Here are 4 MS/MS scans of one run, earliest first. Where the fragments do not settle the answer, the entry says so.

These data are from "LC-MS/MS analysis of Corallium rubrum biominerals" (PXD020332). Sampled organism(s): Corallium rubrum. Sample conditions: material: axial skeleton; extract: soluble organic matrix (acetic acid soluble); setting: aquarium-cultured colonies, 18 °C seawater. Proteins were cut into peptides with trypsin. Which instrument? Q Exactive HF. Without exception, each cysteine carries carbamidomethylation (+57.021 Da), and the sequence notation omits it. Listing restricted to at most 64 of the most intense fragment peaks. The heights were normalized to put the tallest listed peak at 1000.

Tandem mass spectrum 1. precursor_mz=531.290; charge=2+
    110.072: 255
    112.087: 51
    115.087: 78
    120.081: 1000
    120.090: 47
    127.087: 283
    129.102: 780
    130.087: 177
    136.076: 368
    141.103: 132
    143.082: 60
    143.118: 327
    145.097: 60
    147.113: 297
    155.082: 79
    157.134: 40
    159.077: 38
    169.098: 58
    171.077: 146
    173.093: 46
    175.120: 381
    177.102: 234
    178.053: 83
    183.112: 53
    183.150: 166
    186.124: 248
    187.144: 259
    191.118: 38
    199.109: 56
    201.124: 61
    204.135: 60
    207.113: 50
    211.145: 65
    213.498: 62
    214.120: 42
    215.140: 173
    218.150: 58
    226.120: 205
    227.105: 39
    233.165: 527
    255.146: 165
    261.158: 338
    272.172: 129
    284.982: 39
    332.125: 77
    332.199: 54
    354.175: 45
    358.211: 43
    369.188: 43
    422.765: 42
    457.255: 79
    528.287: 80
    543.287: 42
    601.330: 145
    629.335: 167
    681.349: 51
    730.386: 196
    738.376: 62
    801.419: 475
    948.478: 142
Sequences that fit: no peptide assigned

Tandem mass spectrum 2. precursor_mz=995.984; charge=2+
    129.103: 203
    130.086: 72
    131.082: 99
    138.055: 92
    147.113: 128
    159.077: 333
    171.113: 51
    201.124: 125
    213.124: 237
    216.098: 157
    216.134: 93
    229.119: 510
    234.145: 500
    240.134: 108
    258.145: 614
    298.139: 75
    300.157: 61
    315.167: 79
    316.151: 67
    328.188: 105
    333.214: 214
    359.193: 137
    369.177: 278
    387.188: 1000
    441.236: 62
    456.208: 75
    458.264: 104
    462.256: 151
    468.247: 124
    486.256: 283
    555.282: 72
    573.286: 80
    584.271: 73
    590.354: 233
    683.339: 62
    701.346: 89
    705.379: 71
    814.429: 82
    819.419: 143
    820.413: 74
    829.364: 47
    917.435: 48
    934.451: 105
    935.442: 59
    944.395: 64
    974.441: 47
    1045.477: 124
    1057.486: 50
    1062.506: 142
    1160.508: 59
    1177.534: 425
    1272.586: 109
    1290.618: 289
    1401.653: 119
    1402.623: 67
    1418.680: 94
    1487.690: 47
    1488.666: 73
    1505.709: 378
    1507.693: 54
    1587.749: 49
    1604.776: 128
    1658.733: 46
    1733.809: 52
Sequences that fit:
1. NTLPVLDSDESYFLYSK [weak, 50%]
2. another sequence or form [weak, 50%]
Peak annotations: y1 at 147.113, y2 at 234.145, y6 at 820.413, b2 at 216.098, y1-H2O at 129.103, y1-NH3 at 130.086, y2-H2O at 216.134

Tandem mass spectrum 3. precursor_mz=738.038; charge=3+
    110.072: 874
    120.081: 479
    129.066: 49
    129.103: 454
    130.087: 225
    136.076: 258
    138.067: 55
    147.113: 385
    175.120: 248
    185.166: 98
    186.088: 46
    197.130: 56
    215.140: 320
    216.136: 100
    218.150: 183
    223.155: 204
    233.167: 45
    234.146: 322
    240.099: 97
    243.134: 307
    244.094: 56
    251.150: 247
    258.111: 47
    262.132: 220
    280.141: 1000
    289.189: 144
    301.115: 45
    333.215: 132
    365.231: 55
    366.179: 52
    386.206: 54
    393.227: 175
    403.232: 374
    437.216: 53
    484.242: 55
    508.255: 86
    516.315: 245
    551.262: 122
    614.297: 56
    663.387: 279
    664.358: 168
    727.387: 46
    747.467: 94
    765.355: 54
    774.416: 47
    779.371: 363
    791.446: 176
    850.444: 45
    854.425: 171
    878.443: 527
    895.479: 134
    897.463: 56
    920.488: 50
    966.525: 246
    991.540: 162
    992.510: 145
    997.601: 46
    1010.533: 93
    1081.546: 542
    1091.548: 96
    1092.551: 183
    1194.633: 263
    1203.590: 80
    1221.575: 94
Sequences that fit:
1. LGEHNIDVLEGNEQFINAAK at M+1 [strong, 90%]
Bond coverage: 14 of 19
Peak annotations: y1 at 147.113, y2 at 218.150, y3 at 289.189, y4 at 403.232, y5 at 516.315, y6 at 663.387, y7 at 791.446, y8 at 920.488, y10 at 1091.548, b4 at 437.216, b5 at 551.262, b7 at 779.371, b8 at 878.443, b9 at 991.540, y1-H2O at 129.103, y1-NH3 at 130.087, y4-NH3 at 386.206, y7-NH3 at 774.416, a8 at 850.444, int(EGN) at 301.115, immonium H at 110.072, immonium F at 120.081, y10 iso1 at 1092.551

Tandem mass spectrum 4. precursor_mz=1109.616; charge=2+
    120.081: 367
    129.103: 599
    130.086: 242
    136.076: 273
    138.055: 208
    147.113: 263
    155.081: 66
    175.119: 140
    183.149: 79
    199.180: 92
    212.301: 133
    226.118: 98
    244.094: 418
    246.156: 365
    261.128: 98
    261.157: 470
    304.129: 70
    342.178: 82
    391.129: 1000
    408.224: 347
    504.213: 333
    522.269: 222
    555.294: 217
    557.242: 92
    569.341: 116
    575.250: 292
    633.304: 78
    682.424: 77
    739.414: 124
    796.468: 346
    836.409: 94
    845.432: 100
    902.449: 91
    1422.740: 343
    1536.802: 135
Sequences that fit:
1. KVGQGVINPLSSEAVALFFNK [strong, 90%]
Bond coverage: 8 of 20; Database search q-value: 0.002
Peak annotations: y1 at 147.113, y2 at 261.157, y3 at 408.224, y4 at 555.294, y6 at 739.414, y14 at 1536.802, b6 at 569.341, b7 at 682.424, b8 at 796.468, y1-H2O at 129.103, y1-NH3 at 130.086, int(VGQG) at 342.178, int(LFFN) at 522.269, immonium F at 120.081